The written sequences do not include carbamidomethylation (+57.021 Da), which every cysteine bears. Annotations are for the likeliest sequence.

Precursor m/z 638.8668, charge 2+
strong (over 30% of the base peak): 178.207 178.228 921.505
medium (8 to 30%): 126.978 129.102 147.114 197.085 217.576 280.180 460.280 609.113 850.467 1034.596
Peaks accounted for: y1 +K (147.114); y4 +LAE (460.280); y5++ +V (280.180); y7 +YQ (850.467); y8 +A (921.505); y9 +L (1034.596); y1-H2O (129.102)
Proposed sequence: K[GG]LAYQVLAEK
Estimated confidence: 99%
Modifications: a diglycine remnant of ubiquitin on K1 | Calculated mass: 1275.7187 Da | Mass error: +0.3 ppm | Matched intensity: 58% | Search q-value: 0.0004 | Measured neutral mass: 1275.719 Da | Residues whose order the peaks leave open: Y4-Q5, L7-E9

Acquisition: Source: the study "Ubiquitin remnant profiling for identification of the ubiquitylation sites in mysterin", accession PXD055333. The sample material stems from Homo sapiens. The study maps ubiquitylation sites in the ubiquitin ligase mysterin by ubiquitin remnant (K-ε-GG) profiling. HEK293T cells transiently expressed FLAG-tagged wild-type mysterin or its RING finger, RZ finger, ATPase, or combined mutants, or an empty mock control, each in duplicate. HEK293T lysates trypsin-digested; K-ε-GG ubiquitin remnant peptides enriched (PTMScan kit); EASY-nLC 1200 C18 120-min gradient; Orbitrap Fusion Lumos DDA, HCD 30%. Sample details: strain: HEK293T; material: cells; genotype: mysterin RING finger mutant (H4014N) overexpression; extract: K-ε-GG ubiquitin remnant peptide enrichment. Cleavage enzyme: trypsin. Note that the data were acquired on Orbitrap Fusion Lumos with HCD fragmentation.